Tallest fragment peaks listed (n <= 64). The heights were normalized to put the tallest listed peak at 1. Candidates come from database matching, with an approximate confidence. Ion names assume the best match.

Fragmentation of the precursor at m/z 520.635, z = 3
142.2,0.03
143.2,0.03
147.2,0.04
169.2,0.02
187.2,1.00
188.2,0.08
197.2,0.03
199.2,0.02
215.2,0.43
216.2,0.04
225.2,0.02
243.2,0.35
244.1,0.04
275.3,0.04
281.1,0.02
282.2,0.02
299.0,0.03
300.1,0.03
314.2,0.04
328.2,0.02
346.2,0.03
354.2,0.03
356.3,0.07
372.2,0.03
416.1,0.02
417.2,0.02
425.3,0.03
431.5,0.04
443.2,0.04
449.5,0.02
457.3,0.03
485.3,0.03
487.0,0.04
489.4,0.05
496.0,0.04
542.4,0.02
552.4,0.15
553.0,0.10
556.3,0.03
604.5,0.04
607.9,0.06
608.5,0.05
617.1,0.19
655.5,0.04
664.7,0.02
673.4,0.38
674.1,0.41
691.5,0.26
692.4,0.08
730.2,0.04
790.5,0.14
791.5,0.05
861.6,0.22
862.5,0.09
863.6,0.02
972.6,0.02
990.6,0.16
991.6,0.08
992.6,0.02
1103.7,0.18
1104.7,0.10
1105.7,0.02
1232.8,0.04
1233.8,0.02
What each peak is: 147.2 [y1+], 187.2 [a2+], 197.2 [b2-H2O+], 215.2 [b2+], 275.3 [y2+], 328.2 [b3+], 431.5 [y8++], 457.3 [b4+], 489.4 [y4+], 496.0 [y9++], 542.4 [a5+], 552.4 [y10++ or b5-H2O+], 604.5 [y5+], 617.1 [y11++], 673.4 [y12++], 691.5 [y6+], 692.4 [y6+ isotope], 730.2 [y13++], 790.5 [y7+], 791.5 [y7+ isotope], 861.6 [y8+], 862.5 [y8+ isotope], 990.6 [y9+], 991.6 [y9+ isotope], 1103.7 [y10+], 1104.7 [y10+ isotope], 1232.8 [y11+], 1233.8 [y11+ isotope]
Proposed sequence: TIIELEAVSDTLKK
Probability correct: 99%
Modified residues: none | Molecular formula: C69H122N16O24 | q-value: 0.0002 | Source protein: Extracellular solute-binding protein family 1 (Ccel_1133, B8HZZ0) | Location: 193-206 | Measured neutral mass: 1558.883 Da

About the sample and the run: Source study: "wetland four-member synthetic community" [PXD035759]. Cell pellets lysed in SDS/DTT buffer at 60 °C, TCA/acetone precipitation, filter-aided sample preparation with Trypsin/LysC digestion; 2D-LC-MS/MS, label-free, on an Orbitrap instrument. Recorded for this sample: organism: Ruminiclostridium cellulolyticum + Desulfovibrio vulgaris + Methanospirillum hungatei + Methanosaeta concilii; strain: H10 + Hildenborough + JF-1 + GP6; material: cells (quad-culture cell pellet); medium: modified VM medium with 10 g/L cellulose. Digestion of the proteins employed trypsin. Which instrument and fragmentation? LTQ Orbitrap Elite and HCD. Expect fragment mass errors of up to 0.5 m/z.